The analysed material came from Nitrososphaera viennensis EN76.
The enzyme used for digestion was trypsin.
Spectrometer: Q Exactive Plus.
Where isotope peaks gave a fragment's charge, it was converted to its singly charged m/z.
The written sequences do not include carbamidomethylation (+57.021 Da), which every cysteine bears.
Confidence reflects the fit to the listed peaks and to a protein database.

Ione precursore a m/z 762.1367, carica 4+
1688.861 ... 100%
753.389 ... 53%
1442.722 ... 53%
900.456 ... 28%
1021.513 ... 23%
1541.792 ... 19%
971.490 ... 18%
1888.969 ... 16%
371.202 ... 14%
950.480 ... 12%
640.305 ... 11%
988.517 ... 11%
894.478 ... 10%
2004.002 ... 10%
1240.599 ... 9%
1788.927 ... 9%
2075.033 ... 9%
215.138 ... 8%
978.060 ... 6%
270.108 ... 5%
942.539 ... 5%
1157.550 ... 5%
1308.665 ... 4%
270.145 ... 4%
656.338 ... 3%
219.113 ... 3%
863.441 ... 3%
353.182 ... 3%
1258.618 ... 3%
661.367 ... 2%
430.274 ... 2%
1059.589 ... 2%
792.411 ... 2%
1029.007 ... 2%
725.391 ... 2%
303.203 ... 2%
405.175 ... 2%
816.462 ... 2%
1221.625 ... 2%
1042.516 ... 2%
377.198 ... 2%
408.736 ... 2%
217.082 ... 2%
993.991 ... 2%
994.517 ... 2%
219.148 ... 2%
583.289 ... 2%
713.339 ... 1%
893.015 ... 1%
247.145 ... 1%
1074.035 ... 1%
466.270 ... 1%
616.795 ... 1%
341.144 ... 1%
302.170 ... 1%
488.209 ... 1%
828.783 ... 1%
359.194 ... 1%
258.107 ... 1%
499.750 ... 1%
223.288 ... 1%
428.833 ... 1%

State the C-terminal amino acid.
Arginine, R.

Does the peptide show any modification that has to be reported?
Negative.

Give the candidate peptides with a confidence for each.
- RVDPDGIFAADTVFVPLEDGDRTEALAR - 0.99

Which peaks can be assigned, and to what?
[(217.082, "internal-DT"), (219.113, "internal-FA"), (219.148, "internal-VF-CO"), (247.145, "internal-VF"), (258.107, "internal-AAD"), (270.108, "internal-PDG"), (371.202, "b3"), (377.198, "b7++"), (405.175, "internal-FAAD"), (408.736, "y7++"), (430.274, "y4"), (583.289, "b5"), (616.795, "y11++"), (640.305, "b6"), (713.339, "y13-NH3++"), (725.391, "a7"), (753.389, "b7"), (816.462, "y7"), (894.478, "y16++"), (900.456, "b8"), (971.490, "b9"), (988.517, "y9"), (993.991, "y18-NH3++"), (1029.007, "y19-H2O++"), (1042.516, "b10"), (1157.550, "b11"), (1240.599, "b12-H2O"), (1258.618, "b12"), (1442.722, "y13"), (1541.792, "y14"), (1688.861, "y15"), (1888.969, "y17"), (2004.002, "y18"), (2075.033, "y19")]

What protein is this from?
4-phosphopantoate--beta-alanine ligase (NVIE_011900, A0A060HPG3), residues 145 to 172.